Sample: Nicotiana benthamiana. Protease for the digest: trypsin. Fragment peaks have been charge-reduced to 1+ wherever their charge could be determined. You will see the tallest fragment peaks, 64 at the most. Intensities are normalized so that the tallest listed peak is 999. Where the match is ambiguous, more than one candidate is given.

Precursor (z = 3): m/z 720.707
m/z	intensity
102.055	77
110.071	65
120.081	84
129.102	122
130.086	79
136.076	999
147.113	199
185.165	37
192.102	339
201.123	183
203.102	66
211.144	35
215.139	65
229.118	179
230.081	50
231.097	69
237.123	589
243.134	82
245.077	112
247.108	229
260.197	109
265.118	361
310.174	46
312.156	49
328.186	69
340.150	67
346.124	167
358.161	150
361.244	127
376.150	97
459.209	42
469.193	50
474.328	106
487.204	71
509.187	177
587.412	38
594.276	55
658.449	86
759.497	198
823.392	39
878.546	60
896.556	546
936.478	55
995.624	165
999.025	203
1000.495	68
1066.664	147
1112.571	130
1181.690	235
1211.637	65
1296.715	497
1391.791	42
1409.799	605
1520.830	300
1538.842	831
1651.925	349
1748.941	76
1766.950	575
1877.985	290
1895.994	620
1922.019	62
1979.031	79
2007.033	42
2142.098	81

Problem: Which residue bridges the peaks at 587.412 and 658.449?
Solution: The gap comes to 71.037. The residue that fits is alanine (A), residue mass 71.037.

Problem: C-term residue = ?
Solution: Lysine [K].

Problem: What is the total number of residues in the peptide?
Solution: 19 residues in total.

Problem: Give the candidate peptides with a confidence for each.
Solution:
  YTEDIELDDAVHTAILTLK [0.99]

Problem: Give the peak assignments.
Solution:
147.113	y1
260.197	y2
361.244	y3
474.328	y4
587.412	y5
658.449	y6
759.497	y7
896.556	y8
995.624	y9
1066.664	y10
1181.690	y11
1296.715	y12
1409.799	y13
1538.842	y14
1651.925	y15
1766.950	y16
1895.994	y17
999.025	y18 2+
265.118	b2
509.187	b4
129.102	y1-H2O
130.086	y1-NH3
878.546	y8-H2O
1391.791	y13-H2O
1520.830	y14-H2O
1748.941	y16-H2O
1877.985	y17-H2O
1979.031	y18-H2O
247.108	b2-H2O
376.150	b3-H2O
237.123	a2
201.123	DI-CO internal
203.102	TE-CO internal
215.139	LT internal
229.118	DI internal
231.097	TE internal
243.134	IE internal
245.077	ED internal
340.150	EDI-H2O internal
346.124	TED internal
358.161	EDI internal
459.209	TEDI internal
487.204	EDIE internal
102.055	Imm-E
110.071	Imm-H
136.076	Imm-Y

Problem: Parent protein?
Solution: Proteasome subunit alpha type (LOC104232848, A0A1U7WWY1, Nicotiana sylvestris), residues 178 to 196; number of other genes with the same peptide: 2.

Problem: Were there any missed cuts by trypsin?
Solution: The peptide contains none.

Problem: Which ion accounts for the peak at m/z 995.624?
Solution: The ion at m/z 995.624 is y9, corresponding to the last 9 residues (VHTAILTLK), charge 1+.